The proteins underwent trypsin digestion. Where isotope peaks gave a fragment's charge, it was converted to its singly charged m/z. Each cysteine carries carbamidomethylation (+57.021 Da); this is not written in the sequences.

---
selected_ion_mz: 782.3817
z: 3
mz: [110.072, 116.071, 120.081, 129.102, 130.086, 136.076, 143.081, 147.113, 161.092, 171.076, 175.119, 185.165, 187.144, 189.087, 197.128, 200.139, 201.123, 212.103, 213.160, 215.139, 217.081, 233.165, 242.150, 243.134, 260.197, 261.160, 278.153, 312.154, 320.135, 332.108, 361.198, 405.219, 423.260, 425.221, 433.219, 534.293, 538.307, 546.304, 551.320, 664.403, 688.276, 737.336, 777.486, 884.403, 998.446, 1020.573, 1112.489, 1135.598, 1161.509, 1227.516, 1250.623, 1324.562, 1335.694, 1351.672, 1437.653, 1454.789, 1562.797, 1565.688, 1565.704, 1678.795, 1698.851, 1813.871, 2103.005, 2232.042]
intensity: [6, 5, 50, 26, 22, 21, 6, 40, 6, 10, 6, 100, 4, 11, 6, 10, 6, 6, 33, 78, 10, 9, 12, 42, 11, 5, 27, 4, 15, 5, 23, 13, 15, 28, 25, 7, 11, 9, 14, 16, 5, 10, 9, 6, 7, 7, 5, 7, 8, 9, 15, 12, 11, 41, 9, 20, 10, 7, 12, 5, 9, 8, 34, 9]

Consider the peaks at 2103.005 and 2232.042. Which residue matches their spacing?
The interval measures 129.037 and matches glutamate (E), residue mass 129.043.

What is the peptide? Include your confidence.
IESTTDEDLRDQYLQIFMK
Estimated probability: 99%

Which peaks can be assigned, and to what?
  120.081 Imm-F
  129.102 y1-H2O
  130.086 y1-NH3
  136.076 Imm-Y
  147.113 y1
  215.139 a2
  243.134 b2
  278.153 y2
  312.154 b3-H2O
  425.221 y3
  538.307 y4
  1454.789 y11
  1698.851 y13
  1813.871 y14
  2103.005 y17
  2232.042 y18

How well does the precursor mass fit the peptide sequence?
Taking 782.3825 as the calculated m/z, the error equals -1.0 ppm.

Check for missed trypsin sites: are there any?
n = 1; after R10.

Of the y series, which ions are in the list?
y1, y2, y3, y4, y11, y13, y14, y17 and y18.

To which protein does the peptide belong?
Uncharacterized protein LOC118267429 isoform X1 (LOC118267429, A0A9R0D1Y8, Spodoptera frugiperda), residues 852 to 870; it is shared, with other genes numbering 1.